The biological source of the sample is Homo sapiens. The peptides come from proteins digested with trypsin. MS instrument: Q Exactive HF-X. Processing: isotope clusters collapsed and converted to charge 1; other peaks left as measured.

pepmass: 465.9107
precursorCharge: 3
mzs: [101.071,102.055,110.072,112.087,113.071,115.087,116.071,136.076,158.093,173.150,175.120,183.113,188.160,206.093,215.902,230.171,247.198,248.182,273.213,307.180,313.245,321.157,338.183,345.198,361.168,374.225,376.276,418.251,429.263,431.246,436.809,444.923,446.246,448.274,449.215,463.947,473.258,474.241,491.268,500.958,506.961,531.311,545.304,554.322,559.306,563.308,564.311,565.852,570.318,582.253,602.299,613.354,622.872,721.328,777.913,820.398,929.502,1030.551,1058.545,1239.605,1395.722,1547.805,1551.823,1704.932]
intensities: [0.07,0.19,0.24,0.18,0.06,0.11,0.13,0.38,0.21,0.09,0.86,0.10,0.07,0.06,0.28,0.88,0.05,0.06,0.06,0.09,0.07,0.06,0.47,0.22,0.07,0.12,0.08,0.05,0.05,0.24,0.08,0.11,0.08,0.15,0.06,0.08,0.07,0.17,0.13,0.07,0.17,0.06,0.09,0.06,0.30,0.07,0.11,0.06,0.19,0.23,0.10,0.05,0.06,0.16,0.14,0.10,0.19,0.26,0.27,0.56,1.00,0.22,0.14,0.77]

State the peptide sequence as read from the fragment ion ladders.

Precursor (3+) at m/z 465.9107: neutral mass 1394.710 Da.

Series: y; read from: C-terminus; start: water plus a proton (19.018):
y1 175.120: +156.102 = R
y2 338.183: +163.063 = Y
y4 582.253: +244.070 = maybe D + E, or M(+15.99) + P; order not shown
Subtract the last y ion from the whole peptide (MH+): 813.46 = a gap, not read here

From the N-terminus, the b series, with one proton (1.007) as its origin:
b2 374.225: +373.218 = maybe G + S, after taking off the terminal +229.16; order not shown
b3 431.246: +57.021 = G
b4 559.306: +128.060 = Q
b? 929.502: +370.196 = a gap, not read here
b? 1058.545: +129.043 = E
Last b ion to MH+ minus water: 319.16 = maybe R + Y; order not shown

Given the precursor mass, the b ion at 559.306 and the y ion at 582.253 break bonds that are 255.17 apart: maybe R + V; order not shown
Given the precursor mass, the b ion at 929.502 and the y ion at 582.253 break bonds that are 115.03 apart: D

Putting the steps together: [373.218]GQ[255.17]DEYR. This is not a full sequence.

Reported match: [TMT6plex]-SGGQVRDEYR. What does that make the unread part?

The gap of 373.218 is [TMT6plex]-SG, calculated 373.216.
The gap of 255.17 is VR, calculated 255.170.
Calculated mass 1394.711 Da; observed 1394.710 Da.

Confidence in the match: confident, 99%
Identified fragments: 1395.722 -> prec; 230.171 -> intact tag; 175.120 -> y1; 338.183 -> y2; 136.076 -> immonium Y; 559.306 -> b4; 1058.545 -> b8; 1030.551 -> a8; 431.246 -> b3; 582.253 -> y4; 158.093 -> y1-NH3; 102.055 -> immonium E; 929.502 -> b7; 112.087 -> immonium R-NH3; 474.241 -> y7-H2O 2+; 721.328 -> y5-NH3; 374.225 -> b2; 602.299 -> b9-H2O 2+; 820.398 -> y6-NH3; 361.168 -> y5-NH3 2+; 101.071 -> immonium Q; 449.215 -> y3-H2O; 531.311 -> a4; 321.157 -> y2-NH3